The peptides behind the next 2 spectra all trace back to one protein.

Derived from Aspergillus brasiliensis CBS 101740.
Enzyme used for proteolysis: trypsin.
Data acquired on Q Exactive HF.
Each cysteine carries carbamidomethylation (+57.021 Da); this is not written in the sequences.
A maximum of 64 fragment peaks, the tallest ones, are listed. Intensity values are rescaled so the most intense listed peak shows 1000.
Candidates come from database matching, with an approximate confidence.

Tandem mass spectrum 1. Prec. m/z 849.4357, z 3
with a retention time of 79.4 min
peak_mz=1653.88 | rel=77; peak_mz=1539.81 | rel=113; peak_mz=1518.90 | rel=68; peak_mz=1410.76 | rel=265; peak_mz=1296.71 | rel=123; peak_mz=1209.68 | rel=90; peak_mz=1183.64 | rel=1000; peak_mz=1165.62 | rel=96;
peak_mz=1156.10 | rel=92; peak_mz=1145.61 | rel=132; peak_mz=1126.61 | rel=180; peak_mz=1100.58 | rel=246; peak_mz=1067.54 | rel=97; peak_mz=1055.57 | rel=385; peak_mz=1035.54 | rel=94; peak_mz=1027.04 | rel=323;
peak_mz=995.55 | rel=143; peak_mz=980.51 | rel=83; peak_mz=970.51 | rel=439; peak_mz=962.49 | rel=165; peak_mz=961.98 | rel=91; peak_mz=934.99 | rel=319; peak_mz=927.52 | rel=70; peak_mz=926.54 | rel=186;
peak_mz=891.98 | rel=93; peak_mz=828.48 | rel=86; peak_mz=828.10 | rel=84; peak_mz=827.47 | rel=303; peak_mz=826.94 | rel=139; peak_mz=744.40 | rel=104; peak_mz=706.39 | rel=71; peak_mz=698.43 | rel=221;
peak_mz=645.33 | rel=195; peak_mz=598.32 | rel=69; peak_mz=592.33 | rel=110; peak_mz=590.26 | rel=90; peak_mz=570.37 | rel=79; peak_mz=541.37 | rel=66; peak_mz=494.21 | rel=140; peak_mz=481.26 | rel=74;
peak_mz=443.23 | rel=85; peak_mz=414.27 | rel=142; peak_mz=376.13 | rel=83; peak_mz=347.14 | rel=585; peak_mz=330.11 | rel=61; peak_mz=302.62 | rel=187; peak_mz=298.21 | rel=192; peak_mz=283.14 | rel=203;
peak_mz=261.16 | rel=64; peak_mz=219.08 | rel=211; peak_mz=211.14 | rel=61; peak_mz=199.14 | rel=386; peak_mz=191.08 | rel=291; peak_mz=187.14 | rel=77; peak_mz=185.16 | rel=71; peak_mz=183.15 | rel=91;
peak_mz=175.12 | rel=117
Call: M(+15.99)AQFLASELENLGAEVEQRPLGK 99%
Fragment ions:
m/z 414.27: y4
m/z 570.37: y5
m/z 698.43: y6
m/z 827.47: y7
m/z 926.54: y8
m/z 1055.57: y9
m/z 1126.61: y10
m/z 1183.64: y11
m/z 592.33: y11++
m/z 1296.71: y12
m/z 1410.76: y13
m/z 1539.81: y14
m/z 826.94: y15++
m/z 934.99: y17++
m/z 970.51: y18++
m/z 1027.04: y19++
m/z 1100.58: y20++
m/z 219.08: b2
m/z 347.14: b3
m/z 494.21: b4
m/z 1165.62: y11-H2O
m/z 961.98: y18-NH3++
m/z 1156.10: y21-NH3++
m/z 283.14: b3-CH4SO
m/z 330.11: b3-NH3
m/z 590.26: b5-NH3
m/z 191.08: a2
m/z 828.10: prec-CH4SO+++
m/z 183.15: int(PL-CO)
m/z 211.14: int(PL)
m/z 261.16: int(FL)
m/z 962.49: y18-NH3++ iso1

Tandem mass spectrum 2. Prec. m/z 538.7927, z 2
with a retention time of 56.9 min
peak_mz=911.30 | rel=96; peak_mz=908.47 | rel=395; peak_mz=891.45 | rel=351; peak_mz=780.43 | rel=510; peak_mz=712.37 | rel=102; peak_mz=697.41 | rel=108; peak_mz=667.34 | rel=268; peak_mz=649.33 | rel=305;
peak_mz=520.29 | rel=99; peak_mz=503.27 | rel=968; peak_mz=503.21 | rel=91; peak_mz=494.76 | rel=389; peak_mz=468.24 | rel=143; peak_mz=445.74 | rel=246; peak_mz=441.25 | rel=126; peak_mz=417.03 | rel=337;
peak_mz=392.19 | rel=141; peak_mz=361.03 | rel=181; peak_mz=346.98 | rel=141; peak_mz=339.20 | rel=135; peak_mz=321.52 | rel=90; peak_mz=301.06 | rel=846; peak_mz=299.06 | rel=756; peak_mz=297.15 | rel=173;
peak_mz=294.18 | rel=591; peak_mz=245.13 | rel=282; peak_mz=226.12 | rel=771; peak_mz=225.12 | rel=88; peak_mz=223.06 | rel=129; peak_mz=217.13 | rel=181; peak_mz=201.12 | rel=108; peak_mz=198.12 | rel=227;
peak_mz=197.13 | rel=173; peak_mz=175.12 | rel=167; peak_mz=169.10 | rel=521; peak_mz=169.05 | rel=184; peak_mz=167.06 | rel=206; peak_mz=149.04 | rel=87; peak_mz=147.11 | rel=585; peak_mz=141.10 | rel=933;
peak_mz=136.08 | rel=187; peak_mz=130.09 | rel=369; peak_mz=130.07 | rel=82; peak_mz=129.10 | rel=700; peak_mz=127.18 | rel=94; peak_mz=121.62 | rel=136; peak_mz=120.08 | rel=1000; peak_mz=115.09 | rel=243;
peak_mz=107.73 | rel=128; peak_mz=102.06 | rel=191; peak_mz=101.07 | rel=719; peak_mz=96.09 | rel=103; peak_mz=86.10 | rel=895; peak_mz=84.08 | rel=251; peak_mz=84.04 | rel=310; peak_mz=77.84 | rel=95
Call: APQLEPFFK 99%
Fragment ions:
m/z 147.11: y1
m/z 294.18: y2
m/z 441.25: y3
m/z 667.34: y5
m/z 780.43: y6
m/z 908.47: y7
m/z 503.27: y8++
m/z 169.10: b2
m/z 297.15: b3
m/z 129.10: y1-H2O
m/z 130.09: y1-NH3
m/z 520.29: y4-H2O
m/z 649.33: y5-H2O
m/z 891.45: y7-NH3
m/z 445.74: y7-H2O++
m/z 494.76: y8-NH3++
m/z 141.10: a2
m/z 198.12: int(PQ-CO)
m/z 217.13: int(PF-CO)
m/z 226.12: int(PQ)
m/z 245.13: int(PF)
m/z 339.20: int(PQL)
m/z 392.19: int(PFF)
m/z 468.24: int(PQLE)
m/z 712.37: int(PQLEPF)
m/z 84.04: imm E-H2O
m/z 84.08: imm K-NH3
m/z 86.10: imm L/I
m/z 101.07: imm Q
m/z 102.06: imm E
m/z 120.08: imm F

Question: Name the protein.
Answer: Peptidase M20 dimerisation domain-containing protein (ASPBRDRAFT_37634, A0A1L9V3I0).

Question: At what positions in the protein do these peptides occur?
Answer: APQLEPFFK (2-10), MAQFLASELENLGAEVEQRPLGK (45-67).

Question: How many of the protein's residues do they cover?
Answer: Sequence coverage is 7% (32 of 477 residues).